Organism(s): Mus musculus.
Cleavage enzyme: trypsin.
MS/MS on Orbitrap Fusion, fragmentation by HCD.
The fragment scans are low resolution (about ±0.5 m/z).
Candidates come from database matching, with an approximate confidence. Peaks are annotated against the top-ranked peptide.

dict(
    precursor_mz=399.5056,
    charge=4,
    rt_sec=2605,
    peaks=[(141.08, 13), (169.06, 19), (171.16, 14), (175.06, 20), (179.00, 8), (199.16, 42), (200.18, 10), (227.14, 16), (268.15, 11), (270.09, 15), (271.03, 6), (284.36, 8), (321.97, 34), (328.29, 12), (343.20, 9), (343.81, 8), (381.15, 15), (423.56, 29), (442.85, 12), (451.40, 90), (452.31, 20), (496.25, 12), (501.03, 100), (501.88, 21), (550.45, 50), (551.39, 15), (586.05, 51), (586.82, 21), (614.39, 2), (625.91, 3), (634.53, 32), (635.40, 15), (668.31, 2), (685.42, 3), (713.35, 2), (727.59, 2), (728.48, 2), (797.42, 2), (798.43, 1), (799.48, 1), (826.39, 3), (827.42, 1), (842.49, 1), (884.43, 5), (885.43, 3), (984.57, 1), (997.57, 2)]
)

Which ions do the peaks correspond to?
y1 = 175.06, y5 = 685.42, y5++ = 343.20, y7++ = 451.40, y8++ = 501.03, y9++ = 550.45, y10++ = 586.05, y11++ = 634.53, y11+++ = 423.56, b2 = 227.14, b3 = 328.29, b5 = 496.25, y2-H2O = 270.09, y6-NH3 = 797.42, y7-NH3 = 884.43, a2 = 199.16, y6-NH3 isotope = 798.43, y7-NH3 isotope = 885.43

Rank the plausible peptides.
LITPAVVSERLKIR [0.99]

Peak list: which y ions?
y1, y5, y7, y8, y9, y10 and y11.

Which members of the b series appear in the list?
b2, b3 and b5.

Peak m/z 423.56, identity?
That peak, m/z 423.56, is y11+++: the last 11 residues (PAVVSERLKIR), charge 3+.

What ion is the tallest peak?
Ion: y8++. m/z: 501.03. Corresponds to the last 8 residues (VSERLKIR), charge 2+.